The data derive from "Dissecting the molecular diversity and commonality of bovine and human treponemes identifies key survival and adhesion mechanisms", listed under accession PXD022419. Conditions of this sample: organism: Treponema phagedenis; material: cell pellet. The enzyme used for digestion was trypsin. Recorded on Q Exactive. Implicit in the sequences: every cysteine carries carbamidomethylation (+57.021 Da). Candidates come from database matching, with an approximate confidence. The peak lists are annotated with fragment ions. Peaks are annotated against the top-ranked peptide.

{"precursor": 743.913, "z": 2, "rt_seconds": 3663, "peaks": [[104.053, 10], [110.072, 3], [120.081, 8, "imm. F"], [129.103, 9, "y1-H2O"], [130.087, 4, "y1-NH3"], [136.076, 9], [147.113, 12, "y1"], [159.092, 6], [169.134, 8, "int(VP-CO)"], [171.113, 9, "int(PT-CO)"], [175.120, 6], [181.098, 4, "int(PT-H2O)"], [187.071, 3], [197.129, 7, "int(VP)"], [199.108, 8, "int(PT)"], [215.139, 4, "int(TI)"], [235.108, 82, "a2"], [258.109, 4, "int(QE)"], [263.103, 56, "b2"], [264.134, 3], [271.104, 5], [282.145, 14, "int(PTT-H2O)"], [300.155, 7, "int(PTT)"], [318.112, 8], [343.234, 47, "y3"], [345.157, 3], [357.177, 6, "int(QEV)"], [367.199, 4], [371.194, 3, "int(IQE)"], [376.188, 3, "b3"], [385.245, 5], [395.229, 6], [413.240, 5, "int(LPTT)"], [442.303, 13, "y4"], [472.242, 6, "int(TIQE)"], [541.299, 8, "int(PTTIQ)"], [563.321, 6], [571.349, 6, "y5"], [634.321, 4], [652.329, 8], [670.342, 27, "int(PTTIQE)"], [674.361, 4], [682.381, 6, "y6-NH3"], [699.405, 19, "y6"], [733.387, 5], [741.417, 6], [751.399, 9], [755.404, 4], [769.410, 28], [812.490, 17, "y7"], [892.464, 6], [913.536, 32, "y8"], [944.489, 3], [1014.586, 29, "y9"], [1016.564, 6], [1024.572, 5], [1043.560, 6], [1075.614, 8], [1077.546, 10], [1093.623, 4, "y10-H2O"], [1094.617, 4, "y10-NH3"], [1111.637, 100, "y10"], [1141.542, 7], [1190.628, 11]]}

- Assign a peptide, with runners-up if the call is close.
  DFLPTTIQEVPVK
Conf.: high, 99%